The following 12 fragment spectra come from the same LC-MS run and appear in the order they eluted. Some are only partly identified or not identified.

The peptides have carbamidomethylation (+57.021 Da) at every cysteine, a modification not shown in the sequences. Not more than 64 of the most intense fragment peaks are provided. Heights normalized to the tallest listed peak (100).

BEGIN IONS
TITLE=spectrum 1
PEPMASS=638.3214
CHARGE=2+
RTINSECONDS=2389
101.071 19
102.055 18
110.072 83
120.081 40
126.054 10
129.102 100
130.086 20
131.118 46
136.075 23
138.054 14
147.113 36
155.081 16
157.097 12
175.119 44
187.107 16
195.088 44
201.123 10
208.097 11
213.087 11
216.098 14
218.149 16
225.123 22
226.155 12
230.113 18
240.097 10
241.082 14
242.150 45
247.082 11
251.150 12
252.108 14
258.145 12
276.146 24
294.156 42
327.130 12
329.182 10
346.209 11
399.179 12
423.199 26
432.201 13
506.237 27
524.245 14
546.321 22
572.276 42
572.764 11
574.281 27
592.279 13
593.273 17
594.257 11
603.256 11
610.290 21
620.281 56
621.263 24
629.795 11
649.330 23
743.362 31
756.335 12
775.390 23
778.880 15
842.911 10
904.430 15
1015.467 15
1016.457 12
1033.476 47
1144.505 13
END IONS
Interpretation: LQEENDSLQAK isolated at M+1 (confidence 90%)
What each peak is:
129.102 → y1-H2O
1033.476 → y9
242.150 → b2
147.113 → y1
775.390 → y7
546.321 → y5
225.123 → b2-NH3
130.086 → y1-NH3
101.071 → immonium Q
102.055 → immonium E
218.149 → y2
1015.467 → y9-H2O
904.430 → y8
1144.505 → y10-NH3
1016.457 → y9-NH3
572.764 → y10-NH3^2+
346.209 → y3
329.182 → y3-NH3
201.123 → y2-NH3

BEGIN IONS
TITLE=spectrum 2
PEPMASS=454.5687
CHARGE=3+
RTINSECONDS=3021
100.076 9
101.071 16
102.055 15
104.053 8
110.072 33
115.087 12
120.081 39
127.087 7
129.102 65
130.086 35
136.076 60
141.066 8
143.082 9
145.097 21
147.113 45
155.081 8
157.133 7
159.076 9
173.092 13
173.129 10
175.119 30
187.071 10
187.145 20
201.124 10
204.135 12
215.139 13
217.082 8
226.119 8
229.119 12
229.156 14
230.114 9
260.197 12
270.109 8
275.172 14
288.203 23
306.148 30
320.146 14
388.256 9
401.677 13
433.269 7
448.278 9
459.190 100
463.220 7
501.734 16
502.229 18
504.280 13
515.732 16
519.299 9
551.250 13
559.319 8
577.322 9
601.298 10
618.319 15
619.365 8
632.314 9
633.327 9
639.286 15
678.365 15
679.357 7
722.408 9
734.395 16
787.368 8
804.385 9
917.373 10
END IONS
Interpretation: DRETHYDIALK isolated at M+1 (confidence 99%)
What each peak is:
459.190 → b7^2+
129.102 → y1-H2O
136.076 → immonium Y
147.113 → y1
130.086 → y1-NH3
110.072 → immonium H
502.229 → b4
515.732 → b8^2+
639.286 → b5
102.055 → immonium E
320.146 → b5^2+
401.677 → b6^2+
551.250 → b9^2+
260.197 → y2
917.373 → b7
722.408 → y6
463.220 → internal-YDIA

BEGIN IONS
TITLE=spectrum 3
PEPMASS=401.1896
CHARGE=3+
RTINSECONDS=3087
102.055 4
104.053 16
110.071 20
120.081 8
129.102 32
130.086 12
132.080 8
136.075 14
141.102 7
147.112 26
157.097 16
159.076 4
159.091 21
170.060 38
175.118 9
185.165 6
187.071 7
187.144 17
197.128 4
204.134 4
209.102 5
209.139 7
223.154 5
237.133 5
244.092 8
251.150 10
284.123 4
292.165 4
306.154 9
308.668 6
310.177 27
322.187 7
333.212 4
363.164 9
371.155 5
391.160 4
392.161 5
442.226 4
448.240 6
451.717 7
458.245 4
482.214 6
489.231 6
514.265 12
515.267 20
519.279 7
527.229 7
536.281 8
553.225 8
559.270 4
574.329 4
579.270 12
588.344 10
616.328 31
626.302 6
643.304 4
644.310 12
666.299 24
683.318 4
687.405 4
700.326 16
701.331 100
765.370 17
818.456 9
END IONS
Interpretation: MPAHVSPCFR (confidence 98%)
What each peak is:
666.299 → y5
110.071 → immonium H
765.370 → y6
104.053 → immonium M
579.270 → y4
175.118 → y1
120.081 → immonium F
322.187 → y2
451.717 → y7^2+
482.214 → y3

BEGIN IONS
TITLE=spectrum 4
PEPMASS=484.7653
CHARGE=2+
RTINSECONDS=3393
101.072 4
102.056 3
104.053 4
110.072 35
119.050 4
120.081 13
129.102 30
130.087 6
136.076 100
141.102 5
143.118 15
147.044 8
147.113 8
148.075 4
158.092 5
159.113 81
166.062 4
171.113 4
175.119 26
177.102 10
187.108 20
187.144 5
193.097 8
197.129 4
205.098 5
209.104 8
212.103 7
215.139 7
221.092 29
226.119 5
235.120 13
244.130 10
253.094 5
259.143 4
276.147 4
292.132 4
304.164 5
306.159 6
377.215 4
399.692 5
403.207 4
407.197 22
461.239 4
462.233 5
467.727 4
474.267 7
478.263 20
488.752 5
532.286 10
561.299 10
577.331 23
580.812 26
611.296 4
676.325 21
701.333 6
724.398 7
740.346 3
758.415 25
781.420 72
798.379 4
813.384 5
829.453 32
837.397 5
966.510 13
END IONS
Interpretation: SVGFVTTTR isolated at M+1 (confidence 99%)
What each peak is:
159.113 → a2
781.420 → y7
175.119 → y1
577.331 → y5
187.108 → b2
478.263 → y4
120.081 → immonium F
244.130 → b3
724.398 → y6
304.164 → internal-VGF
158.092 → y1-NH3
226.119 → b3-H2O
377.215 → y3
461.239 → y4-NH3
259.143 → y2-NH3

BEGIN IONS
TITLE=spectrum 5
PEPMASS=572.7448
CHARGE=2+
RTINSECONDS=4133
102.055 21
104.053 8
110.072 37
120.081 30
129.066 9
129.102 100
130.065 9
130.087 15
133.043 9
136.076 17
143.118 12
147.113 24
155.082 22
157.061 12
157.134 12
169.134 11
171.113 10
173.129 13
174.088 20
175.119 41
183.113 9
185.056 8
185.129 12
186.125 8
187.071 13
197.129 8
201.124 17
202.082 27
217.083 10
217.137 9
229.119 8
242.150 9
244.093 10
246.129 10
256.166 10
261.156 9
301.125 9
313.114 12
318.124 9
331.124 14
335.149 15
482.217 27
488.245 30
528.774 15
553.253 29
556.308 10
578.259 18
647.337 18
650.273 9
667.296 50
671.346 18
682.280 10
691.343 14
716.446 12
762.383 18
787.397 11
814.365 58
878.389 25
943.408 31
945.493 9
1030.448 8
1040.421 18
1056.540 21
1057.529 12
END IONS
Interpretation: NSEFNAFCR (confidence 99%)
What each peak is:
814.365 → y6
667.296 → y5
175.119 → y1
943.408 → y7
120.081 → immonium F
553.253 → y4
482.217 → y3
202.082 → b2
102.055 → immonium E
174.088 → a2
335.149 → y2
331.124 → b3
313.114 → b3-H2O
318.124 → y2-NH3
650.273 → y5-NH3
133.043 → immonium C(cam)
1030.448 → y8
185.056 → b2-NH3

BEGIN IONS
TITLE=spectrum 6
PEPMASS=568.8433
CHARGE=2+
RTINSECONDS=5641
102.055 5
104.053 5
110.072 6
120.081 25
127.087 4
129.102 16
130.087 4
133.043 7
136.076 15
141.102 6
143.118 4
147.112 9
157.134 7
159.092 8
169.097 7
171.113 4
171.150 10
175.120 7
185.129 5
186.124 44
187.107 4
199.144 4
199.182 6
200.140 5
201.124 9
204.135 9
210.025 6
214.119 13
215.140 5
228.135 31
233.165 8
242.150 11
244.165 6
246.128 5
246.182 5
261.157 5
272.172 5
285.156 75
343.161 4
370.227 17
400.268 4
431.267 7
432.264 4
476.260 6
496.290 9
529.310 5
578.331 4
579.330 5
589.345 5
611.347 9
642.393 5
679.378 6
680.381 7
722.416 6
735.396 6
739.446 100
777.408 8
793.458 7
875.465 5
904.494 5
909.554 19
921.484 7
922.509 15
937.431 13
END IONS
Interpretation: [Carbamyl]-ALGLPLERPK (confidence 80%)
What each peak is:
739.446 → y6
285.156 → b3
228.135 → b2
909.554 → y8
370.227 → y6^2+
129.102 → y1-H2O
496.290 → internal-PLER
147.112 → y1
722.416 → y6-NH3
244.165 → y2
529.310 → y4
642.393 → y5
102.055 → immonium E
200.140 → a2
130.087 → y1-NH3
400.268 → y3
171.113 → internal-LG
143.118 → internal-LG-CO

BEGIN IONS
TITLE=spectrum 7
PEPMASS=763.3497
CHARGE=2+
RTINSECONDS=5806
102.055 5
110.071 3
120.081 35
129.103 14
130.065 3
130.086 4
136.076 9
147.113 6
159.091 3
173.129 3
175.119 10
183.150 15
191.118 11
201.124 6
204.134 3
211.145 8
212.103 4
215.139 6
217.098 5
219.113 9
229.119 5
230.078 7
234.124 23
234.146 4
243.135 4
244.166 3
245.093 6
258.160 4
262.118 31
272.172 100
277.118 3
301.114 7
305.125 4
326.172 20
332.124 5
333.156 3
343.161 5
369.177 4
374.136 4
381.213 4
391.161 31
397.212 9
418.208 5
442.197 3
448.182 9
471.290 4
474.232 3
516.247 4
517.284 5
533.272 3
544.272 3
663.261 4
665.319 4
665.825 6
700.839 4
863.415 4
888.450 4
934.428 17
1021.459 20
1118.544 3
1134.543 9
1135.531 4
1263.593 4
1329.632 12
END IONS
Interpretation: NFEISPTFDSDPR isolated at M+1 (confidence 99%)
What each peak is:
272.172 → y2
120.081 → immonium F
262.118 → b2
391.161 → b3
234.124 → a2
1021.459 → y9
934.428 → y8
175.119 → y1
1134.543 → y10
201.124 → internal-IS
245.093 → b2-NH3
215.139 → internal-EI-CO
102.055 → immonium E
374.136 → b3-NH3
1263.593 → y11
243.135 → internal-EI
663.261 → internal-PTFDSD
474.232 → y4
277.118 → internal-FE
173.129 → internal-IS-CO

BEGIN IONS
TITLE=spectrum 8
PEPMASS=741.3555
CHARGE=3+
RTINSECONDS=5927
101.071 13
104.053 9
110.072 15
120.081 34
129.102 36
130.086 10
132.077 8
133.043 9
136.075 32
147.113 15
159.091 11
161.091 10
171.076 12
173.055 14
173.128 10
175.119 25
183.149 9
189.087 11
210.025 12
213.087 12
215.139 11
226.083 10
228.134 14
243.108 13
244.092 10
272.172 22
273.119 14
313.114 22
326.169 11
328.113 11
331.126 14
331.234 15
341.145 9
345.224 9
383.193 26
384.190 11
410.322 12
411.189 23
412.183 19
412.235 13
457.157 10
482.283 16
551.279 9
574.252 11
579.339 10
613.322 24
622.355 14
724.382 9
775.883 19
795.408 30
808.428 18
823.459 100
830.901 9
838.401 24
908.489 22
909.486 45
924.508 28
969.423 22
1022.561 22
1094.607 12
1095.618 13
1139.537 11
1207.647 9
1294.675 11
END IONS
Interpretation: N[Deamidated]GASVNQPDEDGLTPIMHAVR (confidence 98%)
What each peak is:
823.459 → y7
924.508 → y8
175.119 → y1
613.322 → y5
313.114 → b4-H2O
775.883 → y14^2+
412.183 → b5-H2O
482.283 → y4
110.072 → immonium H
331.126 → b4
173.055 → b2
412.235 → y7^2+
101.071 → immonium Q
1095.618 → y10 M+1
1094.607 → y10
244.092 → b3
226.083 → b3-H2O
457.157 → internal-PDED
830.901 → y15-H2O^2+
341.145 → internal-QPD
345.224 → y3
104.053 → immonium M

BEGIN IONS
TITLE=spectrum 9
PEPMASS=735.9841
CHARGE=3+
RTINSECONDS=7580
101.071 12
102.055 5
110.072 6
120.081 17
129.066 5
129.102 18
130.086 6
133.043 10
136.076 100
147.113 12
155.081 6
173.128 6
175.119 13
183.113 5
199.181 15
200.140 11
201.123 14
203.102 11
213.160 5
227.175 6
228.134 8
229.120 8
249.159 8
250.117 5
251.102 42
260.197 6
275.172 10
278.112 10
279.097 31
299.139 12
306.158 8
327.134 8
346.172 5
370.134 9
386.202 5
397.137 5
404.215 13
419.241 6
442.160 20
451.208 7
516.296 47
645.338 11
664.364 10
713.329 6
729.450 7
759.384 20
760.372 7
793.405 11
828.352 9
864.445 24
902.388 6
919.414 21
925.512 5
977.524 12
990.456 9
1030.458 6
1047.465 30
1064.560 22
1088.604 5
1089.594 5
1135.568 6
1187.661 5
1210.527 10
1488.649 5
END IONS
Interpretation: DYYYIGGYYGACNEPLMR isolated at M+1 (confidence 99%)
What each peak is:
136.076 → immonium Y
516.296 → y4
251.102 → a2
279.097 → b2
1047.465 → y9
919.414 → y7
442.160 → b3
759.384 → y6
175.119 → y1
299.139 → internal-YY-CO
101.071 → internal-GA-CO
645.338 → y5
278.112 → internal-GGY
133.043 → immonium C(cam)
1210.527 → y10
990.456 → y8
327.134 → internal-YY
228.134 → internal-IGG
306.158 → y2
451.208 → y7-H2O^2+
902.388 → y7-NH3
1030.458 → y9-NH3
419.241 → y3
129.066 → internal-GA
102.055 → immonium E

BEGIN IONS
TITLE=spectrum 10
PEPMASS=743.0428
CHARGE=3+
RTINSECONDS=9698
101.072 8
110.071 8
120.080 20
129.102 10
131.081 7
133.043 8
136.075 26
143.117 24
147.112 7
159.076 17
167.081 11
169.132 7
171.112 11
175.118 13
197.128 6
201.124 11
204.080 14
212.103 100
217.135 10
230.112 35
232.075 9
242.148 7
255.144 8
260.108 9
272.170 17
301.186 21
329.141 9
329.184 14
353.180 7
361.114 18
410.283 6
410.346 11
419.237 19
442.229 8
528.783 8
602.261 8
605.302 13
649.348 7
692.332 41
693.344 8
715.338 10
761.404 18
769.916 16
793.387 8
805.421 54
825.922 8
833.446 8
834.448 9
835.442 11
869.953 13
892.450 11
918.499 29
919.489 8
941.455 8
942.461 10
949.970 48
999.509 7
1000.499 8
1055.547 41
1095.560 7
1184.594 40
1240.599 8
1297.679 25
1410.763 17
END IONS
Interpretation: unidentified

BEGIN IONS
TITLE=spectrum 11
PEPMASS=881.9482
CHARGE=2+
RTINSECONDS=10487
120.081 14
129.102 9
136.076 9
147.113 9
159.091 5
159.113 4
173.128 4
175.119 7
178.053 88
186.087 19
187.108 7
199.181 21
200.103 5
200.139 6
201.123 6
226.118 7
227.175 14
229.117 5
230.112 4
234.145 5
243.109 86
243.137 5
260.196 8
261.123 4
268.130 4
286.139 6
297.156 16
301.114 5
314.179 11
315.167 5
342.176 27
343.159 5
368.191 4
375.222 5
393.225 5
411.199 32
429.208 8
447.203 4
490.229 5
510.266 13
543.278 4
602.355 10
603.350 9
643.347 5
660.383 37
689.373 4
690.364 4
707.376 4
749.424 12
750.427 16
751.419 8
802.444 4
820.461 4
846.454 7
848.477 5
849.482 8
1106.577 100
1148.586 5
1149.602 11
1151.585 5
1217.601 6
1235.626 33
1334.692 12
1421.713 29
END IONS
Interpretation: [Carbamyl]-AAGVSVEPYWPGLFAR (confidence 85%)
What each peak is:
1106.577 → y9
243.109 → b3
660.383 → y6
1235.626 → y10
411.199 → b5-H2O
1421.713 → y12
342.176 → b4
186.087 → b2
120.081 → immonium F
510.266 → b6-H2O
1334.692 → y11
136.076 → immonium Y
429.208 → b5
846.454 → y7
187.108 → internal-VS
175.119 → y1
1217.601 → y10-H2O
201.123 → internal-VE-CO
229.117 → internal-VE
159.091 → immonium W
315.167 → internal-AGVS
393.225 → y3
159.113 → internal-VS-CO
447.203 → internal-PYW
261.123 → internal-PY

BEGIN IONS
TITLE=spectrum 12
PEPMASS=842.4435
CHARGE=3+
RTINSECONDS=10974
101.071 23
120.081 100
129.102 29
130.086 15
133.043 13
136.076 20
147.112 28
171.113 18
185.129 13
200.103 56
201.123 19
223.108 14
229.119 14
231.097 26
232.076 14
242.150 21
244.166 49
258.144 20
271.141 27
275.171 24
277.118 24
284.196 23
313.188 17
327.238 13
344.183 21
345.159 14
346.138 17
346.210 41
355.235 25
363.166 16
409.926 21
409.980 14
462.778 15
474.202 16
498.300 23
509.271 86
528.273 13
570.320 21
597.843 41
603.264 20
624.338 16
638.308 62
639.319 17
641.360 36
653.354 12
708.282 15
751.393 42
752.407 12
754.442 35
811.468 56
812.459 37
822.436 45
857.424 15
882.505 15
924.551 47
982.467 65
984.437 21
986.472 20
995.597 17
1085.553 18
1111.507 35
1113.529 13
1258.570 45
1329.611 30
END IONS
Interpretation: IGIASQALGIAQAAFECAIEYAQK isolated at M+2 (confidence 90%)
What each peak is:
120.081 → immonium F
509.271 → y4
982.467 → y8
638.308 → y5
200.103 → internal-QA
811.468 → b9
924.551 → b10
822.436 → y7
1258.570 → y10
751.393 → y6
346.210 → y3
641.360 → b7
754.442 → b8
1111.507 → y9
1329.611 → y11
129.102 → y1-H2O
147.112 → y1
271.141 → internal-AQA
355.235 → b4
277.118 → internal-FE
275.171 → y2
284.196 → b3
101.071 → immonium Q
242.150 → internal-GIA
570.320 → b6
136.076 → immonium Y
258.144 → y2-NH3
171.113 → b2
313.188 → internal-QAL
995.597 → b11
363.166 → internal-YAQ
474.202 → internal-ECAI
624.338 → b7-NH3
130.086 → y1-NH3
345.159 → internal-CAI
232.076 → internal-CA
327.238 → a4
133.043 → immonium C(cam)
185.129 → internal-IA

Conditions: The sample was taken from Dreissena rostriformis bugensis. Recorded for this sample: material: digestive gland. Digested with trypsin. Instrument = Q Exactive HF-X.